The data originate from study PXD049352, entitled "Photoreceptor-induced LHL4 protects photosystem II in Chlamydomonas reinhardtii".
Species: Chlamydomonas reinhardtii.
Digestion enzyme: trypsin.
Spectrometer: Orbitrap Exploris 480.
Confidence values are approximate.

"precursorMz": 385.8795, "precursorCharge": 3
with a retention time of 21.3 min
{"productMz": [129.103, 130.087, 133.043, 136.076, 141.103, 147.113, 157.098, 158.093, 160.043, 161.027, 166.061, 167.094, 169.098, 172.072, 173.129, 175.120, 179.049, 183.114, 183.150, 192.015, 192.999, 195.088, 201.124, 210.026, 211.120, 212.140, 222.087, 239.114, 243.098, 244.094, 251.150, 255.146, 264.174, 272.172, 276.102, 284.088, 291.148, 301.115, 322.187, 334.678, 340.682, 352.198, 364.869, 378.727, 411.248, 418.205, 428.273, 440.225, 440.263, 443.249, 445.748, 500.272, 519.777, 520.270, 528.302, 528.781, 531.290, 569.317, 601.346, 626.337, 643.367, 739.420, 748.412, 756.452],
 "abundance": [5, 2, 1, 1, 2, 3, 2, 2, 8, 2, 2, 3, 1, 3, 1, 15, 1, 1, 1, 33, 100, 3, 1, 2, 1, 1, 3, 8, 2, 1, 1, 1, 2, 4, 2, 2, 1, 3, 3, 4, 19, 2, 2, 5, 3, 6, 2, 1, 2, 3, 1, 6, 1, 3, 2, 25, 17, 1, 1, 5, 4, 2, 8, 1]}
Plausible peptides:
  VGNELGASRPR (very strong)
Explained intensity: 27% | Bonds covered: 8 of 10 | Protein match: Protein DETOXIFICATION (CHLRE_10g444900v5, A0A2K3DAR6) | Residues: 341-351 | Taxon: Chlamydomonas reinhardtii | Measured neutral mass: 1154.617 Da
Identified fragments: 528.78 y(10)++; 175.12 y(1); 500.27 y(9)++; 378.73 y(7)++; 626.34 y(6)-NH3; 129.10 a(2); 643.37 y(6); 272.17 y(2); 520.27 y(10)-NH3++; 322.19 y(6)++; 301.12 internal-GNE; 443.25 y(8)++; 411.25 y(3)-NH3; 158.09 y(1)-NH3; 428.27 y(3); 157.10 b(2); 739.42 y(7)-NH3; 519.78 y(10)-H2O++; 756.45 y(7); 569.32 y(5)-NH3; 255.15 y(2)-NH3